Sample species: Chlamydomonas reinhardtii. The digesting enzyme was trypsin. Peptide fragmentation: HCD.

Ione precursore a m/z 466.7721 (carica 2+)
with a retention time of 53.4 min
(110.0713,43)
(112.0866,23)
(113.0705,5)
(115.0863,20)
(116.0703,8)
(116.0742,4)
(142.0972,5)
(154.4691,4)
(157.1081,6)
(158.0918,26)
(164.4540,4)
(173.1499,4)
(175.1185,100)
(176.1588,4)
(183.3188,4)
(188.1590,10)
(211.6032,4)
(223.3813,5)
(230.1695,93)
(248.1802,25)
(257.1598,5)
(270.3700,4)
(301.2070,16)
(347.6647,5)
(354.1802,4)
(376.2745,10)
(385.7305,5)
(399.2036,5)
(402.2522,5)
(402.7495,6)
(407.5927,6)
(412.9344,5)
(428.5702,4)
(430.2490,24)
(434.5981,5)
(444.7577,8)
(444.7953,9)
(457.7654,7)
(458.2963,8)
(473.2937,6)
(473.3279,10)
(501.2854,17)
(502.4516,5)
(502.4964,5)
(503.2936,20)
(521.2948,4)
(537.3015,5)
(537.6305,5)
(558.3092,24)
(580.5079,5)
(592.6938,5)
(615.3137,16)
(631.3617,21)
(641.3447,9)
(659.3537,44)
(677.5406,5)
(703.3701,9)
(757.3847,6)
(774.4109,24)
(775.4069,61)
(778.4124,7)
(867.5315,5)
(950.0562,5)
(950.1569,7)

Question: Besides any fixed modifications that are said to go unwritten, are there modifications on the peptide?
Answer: Yes, specifically a TMT 6/10/11-plex tag on the N-terminus.

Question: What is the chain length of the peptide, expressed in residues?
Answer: 7 amino acid residues.

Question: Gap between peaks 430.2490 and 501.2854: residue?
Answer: Gap 71.0364: alanine (A), residue mass 71.0371.

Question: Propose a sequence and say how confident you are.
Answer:
#1 [TMT6plex]-AEAGTVR [98%]

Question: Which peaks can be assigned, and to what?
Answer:
immonium R-NH3: 112.09
y1-H2O: 157.11
y1-NH3: 158.09
y1: 175.12
tag ion: 230.17
y2-NH3: 257.16
b1: 301.21
a2: 402.25
b2: 430.25
parent-H2O²⁺: 457.77
a3: 473.29
b3: 501.29
y5: 503.29
b4: 558.31
y6-NH3: 615.31
a5: 631.36
b5-H2O: 641.34
b5: 659.35

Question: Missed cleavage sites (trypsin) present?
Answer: Missed cleavages: none.

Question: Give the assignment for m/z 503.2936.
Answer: The annotation at m/z 503.2936 is y5, which stands for the last 5 residues (AGTVR), charge 1+.

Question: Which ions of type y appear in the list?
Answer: y1 and y5.

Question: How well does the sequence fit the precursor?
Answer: Against the calculated m/z of 466.7718, the error is +0.7 ppm.